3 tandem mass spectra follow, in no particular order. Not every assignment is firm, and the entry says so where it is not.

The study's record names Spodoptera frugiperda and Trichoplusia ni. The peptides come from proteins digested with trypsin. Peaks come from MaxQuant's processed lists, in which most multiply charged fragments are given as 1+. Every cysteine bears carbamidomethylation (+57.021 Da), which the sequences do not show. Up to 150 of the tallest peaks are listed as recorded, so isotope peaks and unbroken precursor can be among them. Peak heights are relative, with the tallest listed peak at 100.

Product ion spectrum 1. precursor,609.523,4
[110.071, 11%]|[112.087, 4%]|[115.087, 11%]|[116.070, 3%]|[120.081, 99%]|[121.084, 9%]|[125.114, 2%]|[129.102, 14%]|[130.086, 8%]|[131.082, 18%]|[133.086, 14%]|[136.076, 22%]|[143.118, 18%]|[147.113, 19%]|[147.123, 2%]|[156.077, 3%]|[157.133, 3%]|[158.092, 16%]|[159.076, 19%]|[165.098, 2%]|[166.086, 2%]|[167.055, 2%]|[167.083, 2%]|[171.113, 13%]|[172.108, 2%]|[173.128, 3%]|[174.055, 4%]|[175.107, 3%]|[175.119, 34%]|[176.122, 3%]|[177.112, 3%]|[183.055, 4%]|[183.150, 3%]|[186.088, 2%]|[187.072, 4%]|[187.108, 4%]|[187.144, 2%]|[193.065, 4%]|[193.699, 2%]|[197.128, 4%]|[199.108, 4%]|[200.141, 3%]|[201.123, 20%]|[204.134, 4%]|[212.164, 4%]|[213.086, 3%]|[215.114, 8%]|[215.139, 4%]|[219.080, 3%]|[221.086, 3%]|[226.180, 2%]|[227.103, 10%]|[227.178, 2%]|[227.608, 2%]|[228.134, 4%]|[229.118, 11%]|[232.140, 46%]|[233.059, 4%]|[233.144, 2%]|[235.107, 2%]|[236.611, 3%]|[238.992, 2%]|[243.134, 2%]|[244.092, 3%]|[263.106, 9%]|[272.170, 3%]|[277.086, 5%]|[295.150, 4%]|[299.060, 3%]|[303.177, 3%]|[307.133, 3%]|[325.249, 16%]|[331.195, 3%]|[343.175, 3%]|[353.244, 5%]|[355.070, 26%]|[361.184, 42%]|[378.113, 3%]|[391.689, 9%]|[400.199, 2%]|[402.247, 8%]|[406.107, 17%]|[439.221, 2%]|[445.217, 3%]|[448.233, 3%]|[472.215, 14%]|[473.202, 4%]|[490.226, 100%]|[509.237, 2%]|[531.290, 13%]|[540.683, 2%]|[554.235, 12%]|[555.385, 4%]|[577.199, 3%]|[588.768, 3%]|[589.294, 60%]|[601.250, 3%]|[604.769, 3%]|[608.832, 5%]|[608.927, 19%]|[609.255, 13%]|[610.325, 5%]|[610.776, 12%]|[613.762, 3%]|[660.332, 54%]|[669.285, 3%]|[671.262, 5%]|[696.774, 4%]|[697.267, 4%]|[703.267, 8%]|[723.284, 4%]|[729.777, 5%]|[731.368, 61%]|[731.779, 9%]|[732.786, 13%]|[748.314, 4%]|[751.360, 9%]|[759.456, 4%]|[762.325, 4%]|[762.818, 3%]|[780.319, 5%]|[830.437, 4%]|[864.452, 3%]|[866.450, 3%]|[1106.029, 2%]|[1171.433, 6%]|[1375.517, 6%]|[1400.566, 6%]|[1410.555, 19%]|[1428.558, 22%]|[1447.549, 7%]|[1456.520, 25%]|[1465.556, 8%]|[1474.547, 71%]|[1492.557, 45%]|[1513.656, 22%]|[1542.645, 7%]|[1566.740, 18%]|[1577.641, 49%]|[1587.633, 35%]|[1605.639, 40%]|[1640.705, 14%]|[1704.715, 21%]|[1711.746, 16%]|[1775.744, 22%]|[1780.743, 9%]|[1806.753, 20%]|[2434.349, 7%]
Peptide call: SAAEM[+15.9949]VLADDNFSSIVAAVEEGR plus a calcium ion in place of two protons (+37.947 Da), site not determined - good
Matched peaks:
  112.09 imm R-NH3
  120.08 imm F
  121.08 imm F M+1
  131.08 a(2)
  143.12 VA-CO internal
  158.09 y(1)-NH3
  159.08 b(2)
  171.11 VA internal
  173.13 SI-CO internal
  175.12 y(1)
  176.12 y(1) M+1
  187.07 AD internal
  201.12 SI internal
  215.11 y(2)-NH3
  229.12 VE internal
  232.14 y(2)
  233.14 y(2) M+1
  235.11 FS internal
  236.61 y(4)-H2O^2
  295.15 y(5)^2
  343.18 y(3)-H2O
  361.18 y(3)
  472.22 y(4)-H2O
  473.20 y(4)-NH3
  490.23 y(4)
  589.29 y(5)
  660.33 y(6)
  731.37 y(7)
  830.44 y(8)
  1171.43 b(11)
  1428.56 b(14)-CH4SO
  1474.55 b(14)-H2O
  1492.56 b(14)
  1577.64 a(15)
  1587.63 b(15)-H2O
  1605.64 b(15)
  1640.71 b(16)-CH4SO
  1704.72 b(16)
  1711.75 b(17)-CH4SO
  1775.74 b(17)

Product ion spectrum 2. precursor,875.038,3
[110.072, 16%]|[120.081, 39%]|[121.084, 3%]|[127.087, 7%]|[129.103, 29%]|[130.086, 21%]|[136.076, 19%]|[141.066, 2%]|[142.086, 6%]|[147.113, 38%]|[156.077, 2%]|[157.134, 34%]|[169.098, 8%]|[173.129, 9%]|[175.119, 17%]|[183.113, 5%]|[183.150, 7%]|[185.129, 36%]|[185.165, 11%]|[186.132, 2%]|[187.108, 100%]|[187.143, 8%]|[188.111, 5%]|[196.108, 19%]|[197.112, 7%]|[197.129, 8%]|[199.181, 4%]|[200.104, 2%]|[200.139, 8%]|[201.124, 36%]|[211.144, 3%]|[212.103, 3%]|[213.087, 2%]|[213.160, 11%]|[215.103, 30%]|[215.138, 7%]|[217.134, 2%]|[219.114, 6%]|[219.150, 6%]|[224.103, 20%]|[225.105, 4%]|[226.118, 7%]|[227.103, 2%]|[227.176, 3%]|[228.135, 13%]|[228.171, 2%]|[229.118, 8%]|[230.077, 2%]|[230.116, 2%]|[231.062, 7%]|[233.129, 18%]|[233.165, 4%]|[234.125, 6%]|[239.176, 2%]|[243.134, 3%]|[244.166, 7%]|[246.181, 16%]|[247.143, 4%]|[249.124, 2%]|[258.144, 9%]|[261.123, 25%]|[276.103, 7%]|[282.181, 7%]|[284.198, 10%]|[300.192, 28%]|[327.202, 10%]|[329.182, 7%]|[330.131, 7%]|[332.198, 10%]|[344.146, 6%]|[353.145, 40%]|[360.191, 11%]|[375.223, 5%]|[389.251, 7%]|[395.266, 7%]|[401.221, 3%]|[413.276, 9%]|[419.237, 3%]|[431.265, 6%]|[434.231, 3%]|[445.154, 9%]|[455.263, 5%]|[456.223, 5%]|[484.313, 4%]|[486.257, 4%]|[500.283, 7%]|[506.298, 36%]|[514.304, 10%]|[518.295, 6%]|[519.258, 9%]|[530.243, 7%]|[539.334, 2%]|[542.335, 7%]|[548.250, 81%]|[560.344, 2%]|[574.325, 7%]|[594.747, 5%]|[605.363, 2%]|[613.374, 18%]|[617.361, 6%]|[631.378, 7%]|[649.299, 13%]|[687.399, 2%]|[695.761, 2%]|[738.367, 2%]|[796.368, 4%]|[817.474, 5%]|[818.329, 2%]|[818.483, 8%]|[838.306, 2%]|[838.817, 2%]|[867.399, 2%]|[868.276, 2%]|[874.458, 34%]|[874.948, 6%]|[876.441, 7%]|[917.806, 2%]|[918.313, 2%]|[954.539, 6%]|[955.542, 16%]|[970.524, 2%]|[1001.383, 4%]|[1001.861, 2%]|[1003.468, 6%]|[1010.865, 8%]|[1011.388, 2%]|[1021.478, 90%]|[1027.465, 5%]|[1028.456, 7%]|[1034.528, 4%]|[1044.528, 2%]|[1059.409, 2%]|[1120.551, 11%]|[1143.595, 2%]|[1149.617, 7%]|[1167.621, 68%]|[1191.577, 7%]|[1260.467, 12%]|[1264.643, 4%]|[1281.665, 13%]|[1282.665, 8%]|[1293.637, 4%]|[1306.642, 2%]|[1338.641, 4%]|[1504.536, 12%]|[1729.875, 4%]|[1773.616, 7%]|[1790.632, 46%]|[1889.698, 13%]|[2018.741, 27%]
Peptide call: ALVFELCCNDEDGNDVEVPYVK + a calcium ion in place of two protons (+37.947 Da) (site open) - good
Matched peaks:
  120.08 imm F
  121.08 imm F M+1
  129.10 y(1)-H2O
  130.09 y(1)-NH3
  136.08 imm Y
  147.11 y(1)
  157.13 a(2)
  185.13 b(2)
  186.13 b(2) M+1
  228.17 y(2)-H2O
  246.18 y(2)
  284.20 b(3)
  344.15 DVE internal
  360.19 VPY internal
  431.27 b(4)
  506.30 y(4)
  605.36 y(5)
  1044.53 y(9)-H2O
  1260.47 b(10)
  1504.54 b(12)
  1773.62 b(15)-NH3
  1790.63 b(15)
  1889.70 b(16)
  2018.74 b(17)

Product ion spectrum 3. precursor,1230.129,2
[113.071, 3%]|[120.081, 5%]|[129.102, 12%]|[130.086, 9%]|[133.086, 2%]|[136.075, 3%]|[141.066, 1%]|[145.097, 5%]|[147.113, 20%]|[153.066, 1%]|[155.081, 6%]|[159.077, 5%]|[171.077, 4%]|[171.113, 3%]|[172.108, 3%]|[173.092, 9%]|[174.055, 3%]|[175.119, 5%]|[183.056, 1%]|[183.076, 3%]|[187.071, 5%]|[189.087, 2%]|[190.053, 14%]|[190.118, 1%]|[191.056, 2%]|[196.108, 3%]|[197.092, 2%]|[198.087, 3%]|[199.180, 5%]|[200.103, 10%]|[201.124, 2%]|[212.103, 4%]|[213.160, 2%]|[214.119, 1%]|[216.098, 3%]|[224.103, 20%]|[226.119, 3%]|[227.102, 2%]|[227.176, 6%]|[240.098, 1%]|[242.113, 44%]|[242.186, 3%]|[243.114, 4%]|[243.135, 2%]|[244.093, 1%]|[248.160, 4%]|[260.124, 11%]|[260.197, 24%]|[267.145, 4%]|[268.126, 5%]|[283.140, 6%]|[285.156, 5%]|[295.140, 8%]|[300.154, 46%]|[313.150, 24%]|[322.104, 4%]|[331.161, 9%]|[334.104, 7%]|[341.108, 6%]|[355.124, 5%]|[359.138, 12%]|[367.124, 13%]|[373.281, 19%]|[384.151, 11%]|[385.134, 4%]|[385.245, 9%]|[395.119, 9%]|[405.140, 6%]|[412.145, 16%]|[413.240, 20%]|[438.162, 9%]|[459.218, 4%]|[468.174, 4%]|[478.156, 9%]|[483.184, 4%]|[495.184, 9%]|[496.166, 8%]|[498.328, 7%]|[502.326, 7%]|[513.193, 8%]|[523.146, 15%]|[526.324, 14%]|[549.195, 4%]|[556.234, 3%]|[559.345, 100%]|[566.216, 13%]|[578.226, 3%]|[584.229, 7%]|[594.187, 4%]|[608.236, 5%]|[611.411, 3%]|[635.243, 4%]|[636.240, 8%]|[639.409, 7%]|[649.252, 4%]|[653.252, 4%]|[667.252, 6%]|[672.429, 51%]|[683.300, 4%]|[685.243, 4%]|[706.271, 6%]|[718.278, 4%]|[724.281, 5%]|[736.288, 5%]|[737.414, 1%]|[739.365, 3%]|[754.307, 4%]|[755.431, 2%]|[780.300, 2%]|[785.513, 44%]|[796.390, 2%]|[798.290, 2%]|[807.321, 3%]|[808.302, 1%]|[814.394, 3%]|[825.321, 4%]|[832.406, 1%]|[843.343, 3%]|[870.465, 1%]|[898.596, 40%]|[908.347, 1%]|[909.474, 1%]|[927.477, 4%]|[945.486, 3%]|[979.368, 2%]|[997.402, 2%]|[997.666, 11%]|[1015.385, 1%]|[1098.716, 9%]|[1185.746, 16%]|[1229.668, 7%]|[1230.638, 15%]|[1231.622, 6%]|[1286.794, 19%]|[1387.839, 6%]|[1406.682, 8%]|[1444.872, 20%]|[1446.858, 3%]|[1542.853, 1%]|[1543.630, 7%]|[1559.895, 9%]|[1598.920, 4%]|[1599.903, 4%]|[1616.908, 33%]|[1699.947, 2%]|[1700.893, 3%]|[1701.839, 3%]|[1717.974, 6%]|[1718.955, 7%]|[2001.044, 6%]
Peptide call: ASTAQD[-18.0106]DATGDGTTSTVLLIGELLK - tentative; else ASTAQDD[-18.0106]ATGDGTTSTVLLIGELLK - speculative
Positional isomers that this scan does not fully resolve.
Matched peaks for the leading candidate:
  129.10 y(1)-H2O
  130.09 y(1)-NH3
  141.07 b(2)-H2O
  145.10 TA-CO internal
  147.11 y(1)
  155.08 TA-H2O internal
  159.08 b(2)
  171.08 ST-H2O internal
  171.11 IG internal
  172.11 AQ-CO internal
  173.09 TA internal
  187.07 DA internal
  189.09 ST internal
  199.18 LL-CO internal
  200.10 AQ internal
  201.12 TV internal
  213.16 VL internal
  227.18 LL internal
  242.11 b(3)-H2O
  242.19 y(2)-H2O
  243.14 EL internal
  260.12 b(3)
  260.20 y(2)
  300.15 IGE internal
  313.15 b(4)-H2O
  331.16 b(4)
  341.11 QD[-18.0106]D internal
  373.28 y(3)
  385.13 D[-18.0106]DAT internal
  412.15 AQD[-18.0106]D internal
  413.24 LIGE internal
  459.22 b(5)
  502.33 y(4)
  556.23 b(6)
  559.35 y(5)
  653.25 b(7)-H2O
  672.43 y(6)
  785.51 y(7)
  843.34 b(9)
  898.60 y(8)
  997.67 y(9)
  1098.72 y(10)
  1185.75 y(11)
  1286.79 y(12)
  1387.84 y(13)
  1444.87 y(14)
  1542.85 y(15)-NH3
  1559.90 y(15)
  1616.91 y(16)
  1699.95 y(17)-H2O
  2001.04 y(20)